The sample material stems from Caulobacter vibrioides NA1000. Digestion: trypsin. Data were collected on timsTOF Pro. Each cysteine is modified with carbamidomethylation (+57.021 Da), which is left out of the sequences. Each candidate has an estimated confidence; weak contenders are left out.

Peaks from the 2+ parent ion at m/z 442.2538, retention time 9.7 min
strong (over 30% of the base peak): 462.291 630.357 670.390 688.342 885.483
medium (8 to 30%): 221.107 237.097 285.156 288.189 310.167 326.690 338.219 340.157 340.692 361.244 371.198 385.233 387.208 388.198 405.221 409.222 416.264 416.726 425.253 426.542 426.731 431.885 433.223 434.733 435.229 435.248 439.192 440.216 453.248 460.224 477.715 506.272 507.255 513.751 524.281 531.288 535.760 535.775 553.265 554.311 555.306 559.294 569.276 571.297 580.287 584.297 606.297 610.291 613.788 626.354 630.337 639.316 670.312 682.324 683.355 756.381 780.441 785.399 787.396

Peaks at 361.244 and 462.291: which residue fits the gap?
They sit 101.047 apart, and that matches threonine (T) (residue mass 101.048).

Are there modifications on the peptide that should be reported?
Negative.

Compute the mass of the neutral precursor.
Multiplying (m/z − 1.00728) by 2 gives a neutral mass of 882.493 Da.

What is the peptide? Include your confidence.
1. NVAHTTLK - firm, 99%

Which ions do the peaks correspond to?
361.24: y3
462.29: y4
670.39: y6
385.23: y7++
285.16: b3
326.69: y6-H2O++
606.30: b6-H2O

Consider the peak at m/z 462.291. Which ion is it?
m/z 462.291 is labelled y4, which refers to the last 4 residues (TTLK), charge 1+.

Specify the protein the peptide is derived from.
Haloalkane dehalogenase (dhmA, B8H3S9), residues 268 to 275.

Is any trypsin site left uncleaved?
None were missed.